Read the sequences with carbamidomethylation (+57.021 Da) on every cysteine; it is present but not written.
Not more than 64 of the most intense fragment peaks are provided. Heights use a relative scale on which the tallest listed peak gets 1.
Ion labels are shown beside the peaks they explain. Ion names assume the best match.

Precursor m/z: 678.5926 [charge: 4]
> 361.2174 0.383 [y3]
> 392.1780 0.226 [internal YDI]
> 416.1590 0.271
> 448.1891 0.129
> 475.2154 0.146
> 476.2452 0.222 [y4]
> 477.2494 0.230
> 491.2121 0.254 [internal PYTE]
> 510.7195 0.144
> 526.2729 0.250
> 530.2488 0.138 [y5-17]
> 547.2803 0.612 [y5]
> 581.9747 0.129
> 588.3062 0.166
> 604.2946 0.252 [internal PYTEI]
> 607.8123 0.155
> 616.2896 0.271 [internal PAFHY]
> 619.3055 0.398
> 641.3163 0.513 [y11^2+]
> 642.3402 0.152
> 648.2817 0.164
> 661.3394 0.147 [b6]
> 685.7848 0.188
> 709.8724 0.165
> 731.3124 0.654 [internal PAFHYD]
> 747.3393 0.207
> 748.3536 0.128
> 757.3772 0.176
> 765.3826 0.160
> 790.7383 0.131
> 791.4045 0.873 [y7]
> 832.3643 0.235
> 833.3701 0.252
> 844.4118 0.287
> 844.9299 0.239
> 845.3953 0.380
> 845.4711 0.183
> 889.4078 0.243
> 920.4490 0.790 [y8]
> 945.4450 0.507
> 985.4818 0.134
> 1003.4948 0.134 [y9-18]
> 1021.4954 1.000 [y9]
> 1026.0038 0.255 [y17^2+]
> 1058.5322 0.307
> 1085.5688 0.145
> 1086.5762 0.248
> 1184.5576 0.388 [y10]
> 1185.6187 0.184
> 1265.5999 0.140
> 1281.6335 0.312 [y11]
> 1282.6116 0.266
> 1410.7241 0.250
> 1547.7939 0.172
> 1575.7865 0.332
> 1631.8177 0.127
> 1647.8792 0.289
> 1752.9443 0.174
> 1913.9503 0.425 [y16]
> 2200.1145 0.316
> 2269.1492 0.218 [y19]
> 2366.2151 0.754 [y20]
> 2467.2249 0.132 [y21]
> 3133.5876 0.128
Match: MLTPAFHYDILKPYTEIMADSVR (secure, 99%)
Intensity explained: 50%; Bond coverage: 13 of 22; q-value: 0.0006; Taxon: Mus musculus; Precursor neutral mass: 2710.341 Da; Order not fixed by the main ion series: M1-L2, A5-F6, Y8-K12, I17-M18, S21-R23

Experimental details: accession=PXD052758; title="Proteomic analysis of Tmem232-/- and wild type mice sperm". organism=Mus musculus. The sample: material: sperm from caudal epididymis; time: 8 weeks old; multiplexed genotypes: Tmem232 knockout and wild type. Protein digestion was performed with trypsin. The experiment used timsTOF Pro as its mass spectrometer. Processing: isotope clusters collapsed and converted to charge 1; other peaks left as measured.